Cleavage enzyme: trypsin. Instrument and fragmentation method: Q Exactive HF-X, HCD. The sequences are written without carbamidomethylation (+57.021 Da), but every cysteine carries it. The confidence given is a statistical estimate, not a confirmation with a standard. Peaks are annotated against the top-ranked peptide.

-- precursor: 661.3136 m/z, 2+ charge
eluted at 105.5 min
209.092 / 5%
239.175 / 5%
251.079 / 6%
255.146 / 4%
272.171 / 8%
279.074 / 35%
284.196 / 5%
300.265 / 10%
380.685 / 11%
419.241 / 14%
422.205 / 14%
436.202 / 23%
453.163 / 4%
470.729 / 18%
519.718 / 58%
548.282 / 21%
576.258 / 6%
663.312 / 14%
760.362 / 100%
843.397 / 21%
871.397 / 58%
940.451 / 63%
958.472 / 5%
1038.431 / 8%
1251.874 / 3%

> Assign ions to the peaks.
y2 +PR: 272.17
y3 +F: 419.24
y4 +E: 548.28
y5 +D: 663.31
y6 +P: 760.36
y6^2: 380.69
y8 +PT[Phospho]: 1038.43
y8^2: 519.72
y9^2 +L: 576.26
b3 +GLL: 284.20
y2-17: 255.15
y7-98: 843.40
y7-98^2: 422.21
y8-98: 940.45
y8-98^2: 470.73
int PT[Phospho]-28: 251.08
int PT[Phospho]: 279.07

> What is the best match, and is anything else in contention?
{"GLLPT[Phospho]PDEFPR": "firm"}